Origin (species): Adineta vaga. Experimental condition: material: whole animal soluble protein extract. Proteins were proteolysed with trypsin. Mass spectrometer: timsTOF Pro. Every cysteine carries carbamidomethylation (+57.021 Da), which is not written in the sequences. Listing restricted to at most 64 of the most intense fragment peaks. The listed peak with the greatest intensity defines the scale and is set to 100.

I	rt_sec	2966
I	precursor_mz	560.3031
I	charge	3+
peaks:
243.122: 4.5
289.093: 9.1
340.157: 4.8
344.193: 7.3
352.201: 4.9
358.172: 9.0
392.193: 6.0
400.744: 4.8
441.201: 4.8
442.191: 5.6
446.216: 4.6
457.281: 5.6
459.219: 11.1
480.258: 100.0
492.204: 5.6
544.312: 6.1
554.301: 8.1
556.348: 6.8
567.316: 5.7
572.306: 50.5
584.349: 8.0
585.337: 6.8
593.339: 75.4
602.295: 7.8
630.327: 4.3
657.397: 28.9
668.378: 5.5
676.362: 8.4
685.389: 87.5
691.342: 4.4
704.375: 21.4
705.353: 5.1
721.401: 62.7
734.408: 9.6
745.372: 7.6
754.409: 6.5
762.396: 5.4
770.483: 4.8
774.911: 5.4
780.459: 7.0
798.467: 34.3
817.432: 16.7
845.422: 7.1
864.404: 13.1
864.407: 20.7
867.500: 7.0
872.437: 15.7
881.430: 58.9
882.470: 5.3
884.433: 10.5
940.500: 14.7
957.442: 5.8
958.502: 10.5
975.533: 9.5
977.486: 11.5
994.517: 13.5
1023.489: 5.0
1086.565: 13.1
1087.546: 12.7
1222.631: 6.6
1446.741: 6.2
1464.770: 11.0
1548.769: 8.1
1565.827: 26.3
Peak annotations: {"480.258": "y4", "593.339": "y5", "721.401": "y6", "881.430": "y7", "994.517": "y8", "554.301": "y9^2", "1222.631": "y10", "1464.770": "y12", "1565.827": "y13", "457.281": "b4", "572.306": "b5", "685.389": "b6", "798.467": "b7", "958.502": "b8", "1086.565": "b9", "392.193": "y3-17", "704.375": "y6-17", "864.404": "y7-17", "977.486": "y8-17", "1446.741": "y12-18", "1548.769": "y13-17", "780.459": "b7-18", "940.500": "b8-18", "544.312": "a5", "657.397": "a6", "770.483": "a7", "344.193": "int TNK", "358.172": "int NKD", "459.219": "int TNKD"}
Peptide: ITNKDIICQIAYAR
Match probability: 99%
Modifications: only the fixed ones
Theoretical neutral mass: 1677.8872 Da
Matched intensity: 73%
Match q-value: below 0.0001
Observed mass: 1677.887 Da
Residues the ladder does not order: N3-K4, A11-R14